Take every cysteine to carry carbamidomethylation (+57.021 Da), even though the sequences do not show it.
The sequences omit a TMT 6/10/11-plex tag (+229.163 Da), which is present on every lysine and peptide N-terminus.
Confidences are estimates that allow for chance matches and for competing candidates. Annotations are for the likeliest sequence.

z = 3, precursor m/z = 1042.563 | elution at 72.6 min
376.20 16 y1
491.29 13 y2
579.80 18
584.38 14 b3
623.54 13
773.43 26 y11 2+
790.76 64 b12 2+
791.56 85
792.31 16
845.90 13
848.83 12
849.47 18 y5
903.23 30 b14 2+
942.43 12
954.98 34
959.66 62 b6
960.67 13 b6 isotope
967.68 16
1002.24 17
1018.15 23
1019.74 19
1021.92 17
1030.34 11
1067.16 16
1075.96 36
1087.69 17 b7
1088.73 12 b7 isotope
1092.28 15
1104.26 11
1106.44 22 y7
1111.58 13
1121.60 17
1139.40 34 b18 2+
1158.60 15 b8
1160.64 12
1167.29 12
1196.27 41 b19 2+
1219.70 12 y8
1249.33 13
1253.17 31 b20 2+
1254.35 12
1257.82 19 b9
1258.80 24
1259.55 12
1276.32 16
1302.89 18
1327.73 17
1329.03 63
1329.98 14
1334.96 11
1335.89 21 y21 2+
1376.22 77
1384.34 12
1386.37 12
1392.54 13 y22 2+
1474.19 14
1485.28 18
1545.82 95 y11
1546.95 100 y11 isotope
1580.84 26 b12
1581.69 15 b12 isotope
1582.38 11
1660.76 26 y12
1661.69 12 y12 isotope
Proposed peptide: LLQFLDQAVAHDPQTLEQNIMDK
Chance of being right: 99%
Other contenders: none
Modifications: only the fixed ones
Elemental formula: C133[13C]8H227N33[15N]2O42S
Calculated monoisotopic mass: 3124.6633 Da
Share of listed intensity explained: 49%
Bond coverage: 17 of 22
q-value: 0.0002
From protein: Integrator complex subunit 1 (INTS1, Q8N201)
Organism: Homo sapiens
Precursor neutral mass: 3124.667 Da
Order taken from the database: F4-D6, A10-H11, P13-Q14, E17-Q18

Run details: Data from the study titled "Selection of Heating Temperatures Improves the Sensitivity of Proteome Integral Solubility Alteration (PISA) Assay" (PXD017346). Source organism: Homo sapiens. Sample details: material: cell line lysate. Proteolysis: trypsin. Tandem mass spectra were obtained on Orbitrap Fusion by means of CID fragmentation. Fragment masses are of low resolution, good to about 0.5 m/z.